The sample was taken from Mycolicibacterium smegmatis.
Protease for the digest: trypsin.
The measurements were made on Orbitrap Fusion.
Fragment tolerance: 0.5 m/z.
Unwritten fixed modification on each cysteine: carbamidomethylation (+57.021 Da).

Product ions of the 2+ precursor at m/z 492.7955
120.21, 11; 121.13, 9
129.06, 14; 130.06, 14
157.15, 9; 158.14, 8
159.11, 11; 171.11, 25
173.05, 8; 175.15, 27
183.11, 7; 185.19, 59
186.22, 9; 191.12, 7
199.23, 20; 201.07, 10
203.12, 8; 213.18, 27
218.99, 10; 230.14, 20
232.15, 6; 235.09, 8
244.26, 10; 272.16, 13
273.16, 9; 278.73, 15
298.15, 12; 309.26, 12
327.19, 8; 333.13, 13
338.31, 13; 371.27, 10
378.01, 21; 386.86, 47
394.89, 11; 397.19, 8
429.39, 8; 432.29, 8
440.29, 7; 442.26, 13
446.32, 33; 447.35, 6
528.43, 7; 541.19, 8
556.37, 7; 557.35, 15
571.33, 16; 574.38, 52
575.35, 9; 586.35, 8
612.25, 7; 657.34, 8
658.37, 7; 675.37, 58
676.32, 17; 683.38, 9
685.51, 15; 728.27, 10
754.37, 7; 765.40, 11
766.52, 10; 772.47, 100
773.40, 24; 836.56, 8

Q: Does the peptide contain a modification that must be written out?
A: Negative.

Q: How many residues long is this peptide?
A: The peptide is 9 residues long.

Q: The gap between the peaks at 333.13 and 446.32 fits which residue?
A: Here the gap is 113.19, a match for leucine or isoleucine (L/I) with its residue mass of 113.08.

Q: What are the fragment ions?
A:
ion	m/z
y1 +R	175.15
y2 +G	232.15
y3 +T	333.13
y4 +I	446.32
y5 +Q	574.38
y6 +T	675.37
y6++	338.31
y7 +P	772.47
y7++	386.86
b2 +VL	213.18
y1-H2O	157.15
y4-NH3	429.39
y5-H2O	556.37
y5-NH3	557.35
y6-H2O	657.34
y7-H2O	754.37
a2	185.19
y4 iso1	447.35
y5 iso1	575.35
y6 iso1	676.32
y7 iso1	773.40

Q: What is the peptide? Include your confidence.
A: VLPTQITGR (0.99)